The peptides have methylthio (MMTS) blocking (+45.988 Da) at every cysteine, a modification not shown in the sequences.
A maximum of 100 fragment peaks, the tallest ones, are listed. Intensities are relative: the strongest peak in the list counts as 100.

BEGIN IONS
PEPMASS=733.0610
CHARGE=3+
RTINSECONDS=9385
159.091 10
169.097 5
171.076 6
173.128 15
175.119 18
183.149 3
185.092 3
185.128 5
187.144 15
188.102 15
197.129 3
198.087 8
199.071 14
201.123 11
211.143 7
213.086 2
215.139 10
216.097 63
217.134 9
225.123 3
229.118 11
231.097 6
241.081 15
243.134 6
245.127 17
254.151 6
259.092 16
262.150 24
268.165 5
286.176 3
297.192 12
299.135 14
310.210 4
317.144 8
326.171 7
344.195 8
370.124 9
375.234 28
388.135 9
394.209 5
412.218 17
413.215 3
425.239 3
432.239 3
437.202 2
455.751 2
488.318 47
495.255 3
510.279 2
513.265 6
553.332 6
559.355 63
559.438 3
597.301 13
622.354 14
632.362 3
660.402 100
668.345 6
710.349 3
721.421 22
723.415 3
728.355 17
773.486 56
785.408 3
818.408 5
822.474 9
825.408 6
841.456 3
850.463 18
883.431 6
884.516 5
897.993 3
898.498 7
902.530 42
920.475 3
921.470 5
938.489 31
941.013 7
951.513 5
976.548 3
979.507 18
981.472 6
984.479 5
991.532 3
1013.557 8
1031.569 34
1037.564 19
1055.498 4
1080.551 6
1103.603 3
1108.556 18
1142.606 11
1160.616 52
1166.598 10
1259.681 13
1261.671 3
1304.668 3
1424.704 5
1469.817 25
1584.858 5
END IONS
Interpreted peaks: 175.12: y1 | 262.15: y2 | 375.23: y3 | 488.32: y4 | 559.36: y5 | 660.40: y6 | 773.49: y7 | 902.53: y8 | 1031.57: y9 | 1160.62: y10 | 1259.68: y11 | 1469.82: y13 | 941.01: y17²⁺ | 991.53: y18²⁺ | 216.10: b2 | 317.14: b3 | 728.36: b7 | 825.41: b8 | 938.49: b9 | 1037.56: b10 | 1166.60: b11 | 245.13: y2-NH3 | 884.52: y8-H2O | 1013.56: y9-H2O | 1142.61: y10-H2O | 198.09: b2-H2O | 199.07: b2-NH3 | 299.14: b3-H2O | 710.35: b7-H2O | 920.48: b9-H2O | 921.47: b9-NH3 | 510.28: b10-H2O²⁺ | 188.10: a2 | 169.10: internal PA | 173.13: internal LS-CO | 183.15: internal PL-CO | 185.09: internal DP-CO | 185.13: internal AL | 187.14: internal LT-CO | 197.13: internal LT-H2O | 201.12: internal LS | 211.14: internal PL | 213.09: internal DP | 215.14: internal LT | 225.12: internal EL-H2O | 229.12: internal VE | 231.10: internal EE-CO | 241.08: internal EE-H2O | 243.13: internal EL | 259.09: internal EE | 268.17: internal LTA-H2O | 286.18: internal LTA | 297.19: internal PAK | 310.21: internal PLV | 326.17: internal DPL | 370.12: internal EEE-H2O | 388.14: internal EEE | 412.22: internal PAKD | 425.24: internal DPLV | 622.35: internal PAKDPL
Ranking:
* NTTPAKDPLVEEELTALLSR, very strong
Mods: none; Matched intensity: 80%; Cleavages seen: 15 of 19; Protein: Essential for maintenance of the cell wall protein 1 (EMW1, P42842); Residues: 413-432; Taxon: Saccharomyces cerevisiae; Measured neutral mass: 2196.161 Da; Order not shown by the fragments: N1-T2, P4-D7

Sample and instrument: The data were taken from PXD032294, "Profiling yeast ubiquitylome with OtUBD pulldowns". Material from Saccharomyces cerevisiae was analysed. The peptides result from digestion with trypsin. The instrument was Q Exactive.